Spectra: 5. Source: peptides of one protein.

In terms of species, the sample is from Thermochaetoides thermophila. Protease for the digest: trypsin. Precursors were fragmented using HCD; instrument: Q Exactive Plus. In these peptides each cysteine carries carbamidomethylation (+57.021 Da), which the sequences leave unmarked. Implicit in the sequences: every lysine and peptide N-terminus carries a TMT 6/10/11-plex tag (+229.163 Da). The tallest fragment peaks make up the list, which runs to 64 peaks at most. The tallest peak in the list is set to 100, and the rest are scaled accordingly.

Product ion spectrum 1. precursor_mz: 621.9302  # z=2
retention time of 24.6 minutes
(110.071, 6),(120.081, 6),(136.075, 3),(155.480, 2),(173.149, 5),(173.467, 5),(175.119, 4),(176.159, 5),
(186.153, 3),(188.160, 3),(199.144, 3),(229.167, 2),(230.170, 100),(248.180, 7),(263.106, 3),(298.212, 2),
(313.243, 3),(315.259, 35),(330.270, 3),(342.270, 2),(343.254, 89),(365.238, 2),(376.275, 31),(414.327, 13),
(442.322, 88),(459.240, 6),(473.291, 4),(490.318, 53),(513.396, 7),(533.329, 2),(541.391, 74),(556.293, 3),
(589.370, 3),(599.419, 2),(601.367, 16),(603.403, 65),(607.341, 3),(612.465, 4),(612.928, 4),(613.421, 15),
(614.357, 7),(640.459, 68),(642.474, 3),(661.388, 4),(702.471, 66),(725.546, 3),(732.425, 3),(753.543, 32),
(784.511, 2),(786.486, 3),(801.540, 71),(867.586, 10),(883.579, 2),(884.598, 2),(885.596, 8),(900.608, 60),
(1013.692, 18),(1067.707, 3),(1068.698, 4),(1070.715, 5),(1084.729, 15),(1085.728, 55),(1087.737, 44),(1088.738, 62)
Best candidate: LVVVINK - 0.99
Fragment annotation:
mz,ion
199.14,int(VV)
230.17,intact tag
298.21,int(VVV)
315.26,a_1
343.25,b_1
376.28,y_1
414.33,a_2
442.32,b_2
473.29,y_2-NH3
490.32,y_2
513.40,a_3
541.39,b_3
603.40,y_3
612.47,a_4
612.93,precursor-H2O^2+
613.42,precursor-NH3^2+
640.46,b_4
702.47,y_4
725.55,a_5
753.54,b_5
784.51,y_5-NH3
801.54,y_5
867.59,b_6
883.58,y_6-NH3
900.61,y_6

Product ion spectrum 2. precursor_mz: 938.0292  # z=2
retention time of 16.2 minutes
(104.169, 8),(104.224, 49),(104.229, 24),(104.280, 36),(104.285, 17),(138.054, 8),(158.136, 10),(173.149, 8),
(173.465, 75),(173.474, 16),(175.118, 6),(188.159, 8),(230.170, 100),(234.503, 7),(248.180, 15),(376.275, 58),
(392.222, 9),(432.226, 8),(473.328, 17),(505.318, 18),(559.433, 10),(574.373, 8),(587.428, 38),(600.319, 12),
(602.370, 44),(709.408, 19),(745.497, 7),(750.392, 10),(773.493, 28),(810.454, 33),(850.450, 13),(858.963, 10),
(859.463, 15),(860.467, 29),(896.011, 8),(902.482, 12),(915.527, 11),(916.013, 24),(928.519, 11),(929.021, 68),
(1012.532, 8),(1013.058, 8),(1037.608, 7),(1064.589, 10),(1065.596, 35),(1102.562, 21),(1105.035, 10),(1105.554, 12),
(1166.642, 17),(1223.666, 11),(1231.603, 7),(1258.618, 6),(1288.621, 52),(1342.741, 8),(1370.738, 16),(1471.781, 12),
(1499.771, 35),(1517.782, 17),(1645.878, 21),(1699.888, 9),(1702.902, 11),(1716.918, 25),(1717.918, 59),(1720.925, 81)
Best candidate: KGEYETGFEK - 0.99
Fragment annotation:
mz,ion
230.17,intact tag
376.28,y_1
505.32,y_2
559.43,a_1
587.43,b_1
709.41,y_4
745.50,a_3
750.39,b_9^2+
773.49,b_3
810.45,y_5
929.02,precursor-H2O^2+
1037.61,a_5
1065.60,b_5
1102.56,y_7
1166.64,b_6
1223.67,b_7
1231.60,y_8
1288.62,y_9
1342.74,a_8
1370.74,b_8
1471.78,a_9
1499.77,b_9

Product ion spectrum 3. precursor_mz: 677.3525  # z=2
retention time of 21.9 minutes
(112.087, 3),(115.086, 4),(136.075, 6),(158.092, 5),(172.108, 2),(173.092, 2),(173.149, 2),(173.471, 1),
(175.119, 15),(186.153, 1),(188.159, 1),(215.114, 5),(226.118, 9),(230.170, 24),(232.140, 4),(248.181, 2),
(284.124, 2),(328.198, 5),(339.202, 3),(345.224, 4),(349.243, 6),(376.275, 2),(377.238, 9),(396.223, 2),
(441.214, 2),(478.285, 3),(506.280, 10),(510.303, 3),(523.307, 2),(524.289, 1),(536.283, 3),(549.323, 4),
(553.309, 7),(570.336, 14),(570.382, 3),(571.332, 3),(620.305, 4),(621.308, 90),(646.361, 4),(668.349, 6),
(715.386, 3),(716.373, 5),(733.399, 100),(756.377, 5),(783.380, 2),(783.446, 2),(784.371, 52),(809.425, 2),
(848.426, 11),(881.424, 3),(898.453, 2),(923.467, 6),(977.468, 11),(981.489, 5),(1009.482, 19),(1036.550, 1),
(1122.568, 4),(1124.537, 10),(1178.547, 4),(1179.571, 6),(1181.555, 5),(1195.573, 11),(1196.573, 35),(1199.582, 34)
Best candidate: FEDYPQLGR - 0.99
Fragment annotation:
mz,ion
112.09,Imm-R-NH3
136.08,Imm-Y
158.09,y_1-NH3
175.12,y_1
215.11,y_2-NH3
226.12,int(PQ)
230.17,intact tag
232.14,y_2
328.20,y_3-NH3
339.20,int(PQL)
345.22,y_3
349.24,a_1
377.24,b_1
396.22,int(PQLG)
478.29,a_2
506.28,b_2
553.31,y_5-NH3
570.34,y_5
621.31,b_3
668.35,precursor-H2O^2+
716.37,y_6-NH3
733.40,y_6
756.38,a_4
784.37,b_4
848.43,y_7
881.42,b_5
977.47,y_8
981.49,a_6
1009.48,b_6
1122.57,b_7

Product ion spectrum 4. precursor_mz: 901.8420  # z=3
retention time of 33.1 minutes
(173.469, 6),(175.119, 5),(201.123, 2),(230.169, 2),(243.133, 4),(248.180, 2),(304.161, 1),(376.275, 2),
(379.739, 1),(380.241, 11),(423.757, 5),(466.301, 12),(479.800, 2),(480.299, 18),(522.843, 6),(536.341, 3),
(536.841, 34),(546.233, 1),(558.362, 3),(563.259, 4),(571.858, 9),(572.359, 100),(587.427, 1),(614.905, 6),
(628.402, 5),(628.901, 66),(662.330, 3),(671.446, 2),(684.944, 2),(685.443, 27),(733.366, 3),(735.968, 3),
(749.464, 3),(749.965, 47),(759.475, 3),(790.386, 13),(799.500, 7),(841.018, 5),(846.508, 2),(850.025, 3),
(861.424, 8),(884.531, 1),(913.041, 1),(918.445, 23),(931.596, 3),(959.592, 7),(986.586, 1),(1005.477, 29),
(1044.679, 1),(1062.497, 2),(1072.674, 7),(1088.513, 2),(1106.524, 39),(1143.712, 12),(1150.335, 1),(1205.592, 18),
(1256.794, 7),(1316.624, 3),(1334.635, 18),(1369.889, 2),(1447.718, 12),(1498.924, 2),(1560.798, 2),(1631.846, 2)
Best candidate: KGDSIIAILEVTSGAGAVCVER - 0.99
Fragment annotation:
mz,ion
175.12,y_1
201.12,int(SI)
230.17,intact tag
243.13,int(LE)
304.16,y_2
380.24,b_3^2+
423.76,b_4^2+
480.30,b_5^2+
536.84,b_6^2+
546.23,y_4-NH3
563.26,y_4
572.36,b_7^2+
587.43,b_1
628.90,b_8^2+
662.33,y_5
685.44,b_9^2+
733.37,y_6
749.97,b_10^2+
759.48,b_3
790.39,y_7
799.50,b_11^2+
841.02,b_12-H2O^2+
846.51,b_4
850.03,b_12^2+
861.42,y_8
884.53,b_13-H2O^2+
913.04,b_14-H2O^2+
918.45,y_9
931.60,a_5
959.59,b_5
1005.48,y_10
1044.68,a_6
1072.67,b_6
1088.51,y_11-H2O
1106.52,y_11
1143.71,b_7
1205.59,y_12
1256.79,b_8
1316.62,y_13-H2O
1334.64,y_13
1369.89,b_9
1447.72,y_14
1498.92,b_10
1560.80,y_15
1631.85,y_16

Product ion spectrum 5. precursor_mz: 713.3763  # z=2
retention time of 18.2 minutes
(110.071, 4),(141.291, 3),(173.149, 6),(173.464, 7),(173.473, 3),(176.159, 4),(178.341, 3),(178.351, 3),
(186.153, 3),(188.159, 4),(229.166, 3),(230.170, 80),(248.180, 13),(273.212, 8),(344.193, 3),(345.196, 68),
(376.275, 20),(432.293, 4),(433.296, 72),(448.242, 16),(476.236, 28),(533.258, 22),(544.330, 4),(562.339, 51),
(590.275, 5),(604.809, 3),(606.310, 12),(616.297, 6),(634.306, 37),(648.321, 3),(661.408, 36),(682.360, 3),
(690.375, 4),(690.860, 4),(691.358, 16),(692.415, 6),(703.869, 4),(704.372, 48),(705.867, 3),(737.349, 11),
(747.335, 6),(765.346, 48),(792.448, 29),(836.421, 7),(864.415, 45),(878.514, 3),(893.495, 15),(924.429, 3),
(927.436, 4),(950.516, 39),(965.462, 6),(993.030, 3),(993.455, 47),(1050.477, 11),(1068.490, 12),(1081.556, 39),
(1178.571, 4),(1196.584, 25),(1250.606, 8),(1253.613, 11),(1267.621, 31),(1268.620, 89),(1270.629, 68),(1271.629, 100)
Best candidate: DMGTMVEGK - 0.99
Fragment annotation:
mz,ion
230.17,intact tag
345.20,b_1
376.28,y_1
433.30,y_2
448.24,a_2
476.24,b_2
533.26,b_3
544.33,y_3-H2O
562.34,y_3
606.31,a_4
616.30,b_4-H2O
634.31,b_4
661.41,y_4
704.37,precursor-H2O^2+
737.35,a_5
747.34,b_5-H2O
765.35,b_5
792.45,y_5
836.42,a_6
864.42,b_6
893.50,y_6
950.52,y_7
965.46,a_7
993.46,b_7
1050.48,b_8
1081.56,y_8

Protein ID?
Elongation factor 1-alpha (CTHT_0042620, G0SAK6, Chaetomium thermophilum).

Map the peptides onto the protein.
KGEYETGFEK (402-411), LVVVINK (430-436), DMGTMVEGK (529-537), KGDSIIAILEVTSGAGAVCVER (667-688), FEDYPQLGR (689-697).

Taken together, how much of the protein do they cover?
The sequence coverage is 57 of 718 residues, equal to 8%.